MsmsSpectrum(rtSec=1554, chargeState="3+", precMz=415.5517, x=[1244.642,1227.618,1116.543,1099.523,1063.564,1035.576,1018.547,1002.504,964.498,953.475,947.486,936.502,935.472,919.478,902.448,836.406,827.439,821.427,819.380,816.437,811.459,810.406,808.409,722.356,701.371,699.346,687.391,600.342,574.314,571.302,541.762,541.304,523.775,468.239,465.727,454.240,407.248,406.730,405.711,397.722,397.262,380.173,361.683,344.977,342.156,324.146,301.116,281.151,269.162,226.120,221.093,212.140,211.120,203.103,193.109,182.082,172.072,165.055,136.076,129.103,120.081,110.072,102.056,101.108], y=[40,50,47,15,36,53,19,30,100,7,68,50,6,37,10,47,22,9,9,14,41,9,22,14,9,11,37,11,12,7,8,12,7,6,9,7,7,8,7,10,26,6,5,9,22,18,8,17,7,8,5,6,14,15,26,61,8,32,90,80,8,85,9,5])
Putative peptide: KNGEEIRHVY (very strong)
Chemical formula: C54H85N17O17
Error: +1.9 ppm
Bond coverage: 8 of 9
Observed mass: 1243.633 Da
Annotated peaks: 101.108 = a1; 102.056 = Imm-E; 110.072 = Imm-H; 136.076 = Imm-Y; 172.072 = internal NG; 182.082 = y1; 226.120 = b2-NH3; 281.151 = y2; 301.116 = internal NGE; 405.711 = b7-NH3 2+; 523.775 = b9-NH3 2+; 574.314 = y4; 687.391 = y5; 810.406 = b7-NH3; 816.437 = y6; 827.439 = b7; 936.502 = a8; 964.498 = b8; 1002.504 = y8; 1035.576 = a9; 1063.564 = b9; 1099.523 = y9-NH3; 1116.543 = y9; 1244.642 = precursor

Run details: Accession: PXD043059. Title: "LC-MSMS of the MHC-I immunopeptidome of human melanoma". The sample under study is from Homo sapiens. Sample details: extract: MHC class I immunoprecipitated peptides. There was no protease digestion in this experiment. These spectra were measured on orbitrap.